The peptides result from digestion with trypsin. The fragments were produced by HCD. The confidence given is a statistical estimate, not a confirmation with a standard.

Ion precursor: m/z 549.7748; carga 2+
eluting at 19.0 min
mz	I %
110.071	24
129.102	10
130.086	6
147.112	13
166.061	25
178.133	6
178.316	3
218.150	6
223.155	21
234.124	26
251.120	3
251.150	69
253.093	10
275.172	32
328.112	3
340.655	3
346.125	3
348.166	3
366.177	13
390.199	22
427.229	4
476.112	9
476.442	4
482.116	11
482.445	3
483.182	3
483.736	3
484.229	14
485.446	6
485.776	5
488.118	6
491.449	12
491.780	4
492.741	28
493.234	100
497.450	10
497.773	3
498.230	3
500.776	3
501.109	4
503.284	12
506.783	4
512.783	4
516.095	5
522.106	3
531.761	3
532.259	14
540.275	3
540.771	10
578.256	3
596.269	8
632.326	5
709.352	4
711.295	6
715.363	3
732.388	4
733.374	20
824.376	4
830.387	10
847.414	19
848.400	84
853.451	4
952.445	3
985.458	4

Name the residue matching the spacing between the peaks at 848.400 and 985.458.
The peaks are 137.058 apart, matching histidine (H) with residue mass 137.059.

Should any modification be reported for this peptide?
Yes, record deamidation on N7.

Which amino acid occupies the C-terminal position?
K, lysine.

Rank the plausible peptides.
LHDTELN[Deamidated]GAK
Chance of being right: 0.99
Other candidates: nothing close

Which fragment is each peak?
mz,ion
110.071,H immonium
129.102,y1-H2O
130.086,y1-NH3
147.112,y1
218.150,y2
223.155,a2
251.150,b2
253.093,HD internal
275.172,y3
328.112,DTE-H2O internal
346.125,DTE internal
348.166,b3-H2O
366.177,b3
390.199,y4
483.182,HDTE internal
484.229,y9-H2O 2+
493.234,y9 2+
503.284,y5
540.771,precursor-H2O 2+
578.256,b5-H2O
596.269,b5
632.326,y6
709.352,b6
715.363,y7-H2O
733.374,y7
824.376,b7
830.387,y8-H2O
848.400,y8
952.445,b9
985.458,y9